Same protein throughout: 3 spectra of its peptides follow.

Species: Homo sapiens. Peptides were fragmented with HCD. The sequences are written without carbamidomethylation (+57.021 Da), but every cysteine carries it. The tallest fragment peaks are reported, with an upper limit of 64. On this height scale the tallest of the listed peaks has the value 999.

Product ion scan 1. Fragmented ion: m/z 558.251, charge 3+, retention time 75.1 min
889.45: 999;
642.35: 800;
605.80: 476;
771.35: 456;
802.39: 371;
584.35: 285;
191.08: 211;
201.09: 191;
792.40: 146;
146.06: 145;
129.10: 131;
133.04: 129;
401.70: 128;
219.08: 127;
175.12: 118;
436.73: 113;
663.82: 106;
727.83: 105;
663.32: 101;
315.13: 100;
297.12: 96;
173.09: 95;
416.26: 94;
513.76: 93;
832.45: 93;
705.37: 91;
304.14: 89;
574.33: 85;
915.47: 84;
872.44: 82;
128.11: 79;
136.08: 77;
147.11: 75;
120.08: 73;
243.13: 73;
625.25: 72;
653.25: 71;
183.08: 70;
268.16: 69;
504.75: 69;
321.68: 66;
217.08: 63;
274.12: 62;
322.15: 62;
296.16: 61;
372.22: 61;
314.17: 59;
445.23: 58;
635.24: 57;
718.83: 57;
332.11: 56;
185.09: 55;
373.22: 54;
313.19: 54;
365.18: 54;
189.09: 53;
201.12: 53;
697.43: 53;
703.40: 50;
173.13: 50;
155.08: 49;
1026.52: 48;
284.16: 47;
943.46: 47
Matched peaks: 175.12 y1, 574.33 y5, 705.37 y6, 792.40 y7, 889.45 y8, 445.23 y8(2+), 1026.52 y9, 513.76 y9(2+), 605.80 y11(2+), 663.32 y12(2+), 727.83 y13(2+), 771.35 y14(2+), 219.08 b2, 504.75 y9-H2O(2+), 718.83 y13-H2O(2+), 191.08 a2, 185.09 int. PS, 189.09 int. SE-CO, 217.08 int. SE, 304.14 int. PSH-H2O, 322.15 int. PSH, 332.11 int. SED, 663.82 y12(2+) iso1
Likeliest peptide: MSEDPSHPSMALNTR (0.99)

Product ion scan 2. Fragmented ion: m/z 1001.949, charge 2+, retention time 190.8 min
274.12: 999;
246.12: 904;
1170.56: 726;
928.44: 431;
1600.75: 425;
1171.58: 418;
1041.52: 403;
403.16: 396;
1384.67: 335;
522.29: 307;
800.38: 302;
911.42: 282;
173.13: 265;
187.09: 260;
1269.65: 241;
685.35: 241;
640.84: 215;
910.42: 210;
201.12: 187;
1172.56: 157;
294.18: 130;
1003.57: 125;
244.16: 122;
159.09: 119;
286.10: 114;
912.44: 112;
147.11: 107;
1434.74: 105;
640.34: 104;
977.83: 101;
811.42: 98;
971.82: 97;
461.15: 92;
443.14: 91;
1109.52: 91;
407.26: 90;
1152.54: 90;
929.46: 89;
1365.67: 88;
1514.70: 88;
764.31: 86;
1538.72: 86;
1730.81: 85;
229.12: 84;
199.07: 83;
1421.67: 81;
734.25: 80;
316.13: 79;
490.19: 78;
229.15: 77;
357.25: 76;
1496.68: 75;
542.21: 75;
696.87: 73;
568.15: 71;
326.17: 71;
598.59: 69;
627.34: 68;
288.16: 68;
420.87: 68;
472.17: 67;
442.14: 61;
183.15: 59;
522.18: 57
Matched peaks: 147.11 y1, 294.18 y2, 407.26 y3, 522.29 y4, 685.35 y5, 800.38 y6, 928.44 y7, 1041.52 y8, 1170.56 y9, 1269.65 y10, 1384.67 y11, 1600.75 y13, 274.12 b2, 403.16 b3, 490.19 b4, 734.25 b6, 910.42 y7-H2O, 911.42 y7-NH3, 1152.54 y9-H2O, 1496.68 y12-NH3, 246.12 a2, 201.12 int. VE-CO, 229.12 int. VE, 316.13 int. WE, 461.15 int. ESED, 522.18 int. QDYD, 159.09 Imm-W
Likeliest peptide: SWESEDVEIQDYDLFK (0.99)

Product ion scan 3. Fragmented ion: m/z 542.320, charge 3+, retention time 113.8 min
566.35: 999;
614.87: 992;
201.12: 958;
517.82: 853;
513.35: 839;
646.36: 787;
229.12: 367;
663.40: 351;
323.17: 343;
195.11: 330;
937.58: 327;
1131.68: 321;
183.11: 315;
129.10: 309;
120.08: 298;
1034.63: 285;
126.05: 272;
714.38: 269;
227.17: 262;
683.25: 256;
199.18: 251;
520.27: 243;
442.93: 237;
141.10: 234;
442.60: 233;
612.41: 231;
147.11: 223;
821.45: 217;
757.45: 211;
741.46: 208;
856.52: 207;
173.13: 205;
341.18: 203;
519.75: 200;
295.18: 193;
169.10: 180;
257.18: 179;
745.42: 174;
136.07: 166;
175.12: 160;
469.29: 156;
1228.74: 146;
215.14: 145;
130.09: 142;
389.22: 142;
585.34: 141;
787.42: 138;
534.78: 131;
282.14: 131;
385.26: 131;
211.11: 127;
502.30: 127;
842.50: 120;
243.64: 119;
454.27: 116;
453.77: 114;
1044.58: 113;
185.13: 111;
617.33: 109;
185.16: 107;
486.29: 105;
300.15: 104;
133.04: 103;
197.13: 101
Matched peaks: 147.11 y1, 513.35 y4, 257.18 y4(2+), 612.41 y5, 741.46 y6, 937.58 y8, 469.29 y8(2+), 1034.63 y9, 517.82 y9(2+), 1131.68 y10, 566.35 y10(2+), 1228.74 y11, 614.87 y11(2+), 663.40 y12(2+), 442.60 y12(3+), 229.12 b2, 300.15 b3, 129.10 y1-H2O, 130.09 y1-NH3, 211.11 b2-H2O, 282.14 b3-H2O, 201.12 a2, 141.10 int. AP-CO, 169.10 int. AP, 195.11 int. PP, 197.13 int. PV, 389.22 int. PPPP, 585.34 int. PPPPPV, 617.33 int. PPPPVE, 442.93 y12(3+) iso1
Likeliest peptide: EVAPPPPPVEVPIRK (0.99)

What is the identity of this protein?
Chromodomain-helicase-DNA-binding protein 4 (CHD4, Q14839).